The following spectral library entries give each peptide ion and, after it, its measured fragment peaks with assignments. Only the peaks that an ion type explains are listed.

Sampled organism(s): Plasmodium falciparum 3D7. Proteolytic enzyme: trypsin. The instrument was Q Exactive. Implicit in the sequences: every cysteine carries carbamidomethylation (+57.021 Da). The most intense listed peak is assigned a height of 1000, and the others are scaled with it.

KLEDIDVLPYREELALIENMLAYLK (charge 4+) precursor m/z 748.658
[
[215.140,138] <internal LE-CO>
[226.083,120] <internal EN-H2O>
[235.108,107] <internal AY>
[242.187,132] <b2>
[243.135,172] <internal LE>
[244.093,147] <internal EN>
[246.091,109] <internal NM>
[260.197,369] <y2>
[316.170,83] <internal MLA>
[344.146,71] <internal DID>
[348.192,194] <internal LAY>
[357.124,116] <internal ENM-H2O>
[371.230,120] <b3>
[375.134,113] <internal ENM>
[423.261,568] <y3>
[430.213,162] <internal NMLA>
[468.247,74] <b4-H2O>
[473.189,75] <internal EDID>
[488.218,75] <internal IENM>
[494.299,602] <y4>
[599.344,158] <b5>
[607.383,566] <y5>
[675.310,213] <internal PYREE>
[714.367,384] <b6>
[738.423,246] <y6>
[788.394,338] <internal PYREEL>
[852.466,616] <y7>
[963.498,115] <y8-H2O>
[981.509,808] <y8>
[1094.593,256] <y9>
[1600.823,365] <b13>
[1713.908,317] <b14>
[1756.950,188] <a15>
[1767.933,102] <b15-NH3>
[1784.945,1000] <b15>
[1870.034,211] <a16>
[1898.029,521] <b16>
[2011.117,82] <b17>
[2066.104,108] <y17>
]
How sure: 0.99